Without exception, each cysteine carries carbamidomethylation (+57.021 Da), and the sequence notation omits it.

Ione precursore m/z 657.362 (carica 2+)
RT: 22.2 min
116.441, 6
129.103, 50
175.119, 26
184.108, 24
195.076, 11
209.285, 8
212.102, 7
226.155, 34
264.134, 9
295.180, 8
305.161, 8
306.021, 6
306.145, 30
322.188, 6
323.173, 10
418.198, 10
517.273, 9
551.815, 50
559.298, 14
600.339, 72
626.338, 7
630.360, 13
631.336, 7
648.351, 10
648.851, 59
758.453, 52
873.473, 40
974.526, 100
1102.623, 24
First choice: NPKTDKLVNER
Match probability: 99%
Lower-ranked matches: nothing close
PTMs: none; Elemental formula: C55H96N18O19; Monoisotopic mass: 1312.7099 Da; Backbone bonds with an ion: 8 of 10; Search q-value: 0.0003; Source protein: Sodium/potassium-transporting ATPase subunit alpha-1 (ATP1A1, P05023); Position in protein: 838-848; Taxon: Homo sapiens; Precursor neutral mass: 1312.709 Da
Annotation:
y1: 175.119
y4: 517.273
y5: 630.360
y6: 758.453
y7: 873.473
y8: 974.526
y9: 1102.623
y9++: 551.815
y10++: 600.339
b2: 212.102
b2-NH3: 195.076
b3-H2O: 322.188
b3-NH3: 323.173
a2: 184.108
precursor-H2O++: 648.351
precursor-NH3++: 648.851
int PK: 226.155

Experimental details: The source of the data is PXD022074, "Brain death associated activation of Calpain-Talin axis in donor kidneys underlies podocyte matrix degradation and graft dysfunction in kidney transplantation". Sample source (organism): Homo sapiens. The digest was prepared with trypsin. MS instrument: Q Exactive HF.